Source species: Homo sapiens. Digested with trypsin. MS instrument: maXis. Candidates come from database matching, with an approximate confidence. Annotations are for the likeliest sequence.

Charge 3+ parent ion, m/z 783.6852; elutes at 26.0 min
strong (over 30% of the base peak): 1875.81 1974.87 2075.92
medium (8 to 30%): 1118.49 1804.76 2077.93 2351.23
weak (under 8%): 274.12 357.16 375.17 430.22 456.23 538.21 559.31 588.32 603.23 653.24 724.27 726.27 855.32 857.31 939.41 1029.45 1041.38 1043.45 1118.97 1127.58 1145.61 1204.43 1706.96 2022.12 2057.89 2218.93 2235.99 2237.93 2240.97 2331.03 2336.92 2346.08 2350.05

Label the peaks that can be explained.
538.21 = y4, 653.24 = y5, 724.27 = y6, 855.32 = y7, 1041.38 = y9, 1204.43 = y10, 1804.76 = y15, 1875.81 = y16, 1974.87 = y17, 2075.92 = y18, 2235.99 = y19, 1118.49 = y19^2+, 274.12 = b2, 375.17 = b3, 1145.61 = b10, 2057.89 = y18-18, 1029.45 = y18-18^2+, 2218.93 = y19-17, 357.16 = b3-18, 456.23 = b4-18, 1127.58 = b10-18

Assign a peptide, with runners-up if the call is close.
LC[Carbamidomethyl]TVATLRETYGEMADC[Carbamidomethyl]C[Carbamidomethyl]AK 0.99

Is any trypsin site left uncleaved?
1 altogether: after R8.

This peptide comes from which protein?
Albumin (ALB, P02768), residues 98 to 117.